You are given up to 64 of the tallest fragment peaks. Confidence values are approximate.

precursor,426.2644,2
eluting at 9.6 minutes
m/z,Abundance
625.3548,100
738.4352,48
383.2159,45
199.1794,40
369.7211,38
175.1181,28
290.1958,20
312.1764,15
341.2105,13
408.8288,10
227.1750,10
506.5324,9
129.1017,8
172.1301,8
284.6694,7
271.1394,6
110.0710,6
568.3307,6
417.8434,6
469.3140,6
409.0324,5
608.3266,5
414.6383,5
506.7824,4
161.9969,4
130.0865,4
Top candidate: LLHKANR, probability 75%
Observed mass: 850.514 Da
Assignments:
110.0710,H immonium
175.1181,y1
199.1794,a2
227.1750,b2
369.7211,y6++
608.3266,y5-NH3
625.3548,y5
738.4352,y6

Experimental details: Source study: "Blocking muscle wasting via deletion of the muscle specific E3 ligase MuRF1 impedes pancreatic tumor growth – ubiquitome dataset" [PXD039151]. Biological source: Mus musculus. The sample: material: tibialis anterior muscle (pooled); extract: diGly (K-ε-GG) ubiquitin remnant peptide enrichment. Digest: trypsin. Instrument: Orbitrap Fusion Lumos, HCD.